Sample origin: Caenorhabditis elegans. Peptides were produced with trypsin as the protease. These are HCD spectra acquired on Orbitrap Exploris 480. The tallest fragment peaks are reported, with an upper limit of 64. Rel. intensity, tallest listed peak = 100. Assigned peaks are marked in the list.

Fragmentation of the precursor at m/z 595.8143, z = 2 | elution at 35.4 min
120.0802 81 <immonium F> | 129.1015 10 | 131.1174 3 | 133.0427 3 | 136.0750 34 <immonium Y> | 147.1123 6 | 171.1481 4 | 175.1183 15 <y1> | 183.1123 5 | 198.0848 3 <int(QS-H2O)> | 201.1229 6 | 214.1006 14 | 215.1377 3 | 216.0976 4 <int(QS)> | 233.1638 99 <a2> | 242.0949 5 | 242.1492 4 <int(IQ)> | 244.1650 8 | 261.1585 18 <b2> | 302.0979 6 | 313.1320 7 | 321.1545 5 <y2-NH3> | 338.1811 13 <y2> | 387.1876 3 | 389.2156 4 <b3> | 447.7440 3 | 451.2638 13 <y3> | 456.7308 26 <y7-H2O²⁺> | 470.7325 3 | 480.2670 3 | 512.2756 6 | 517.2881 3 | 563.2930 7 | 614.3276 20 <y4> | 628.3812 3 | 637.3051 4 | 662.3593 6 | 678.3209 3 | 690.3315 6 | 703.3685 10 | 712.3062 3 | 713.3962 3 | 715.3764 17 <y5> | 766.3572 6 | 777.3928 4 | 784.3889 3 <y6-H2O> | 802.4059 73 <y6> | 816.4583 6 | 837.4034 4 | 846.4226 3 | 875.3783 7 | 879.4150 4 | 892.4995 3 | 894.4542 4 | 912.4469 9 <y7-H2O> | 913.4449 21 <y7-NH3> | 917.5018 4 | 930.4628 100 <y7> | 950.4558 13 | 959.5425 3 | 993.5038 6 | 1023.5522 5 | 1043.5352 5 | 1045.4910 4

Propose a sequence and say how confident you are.
FIQSTYIYR, 0.99

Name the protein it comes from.
Uncharacterized protein R05D3.9 (R05D3.9/R05D3.10, P34542), residues 75 to 83.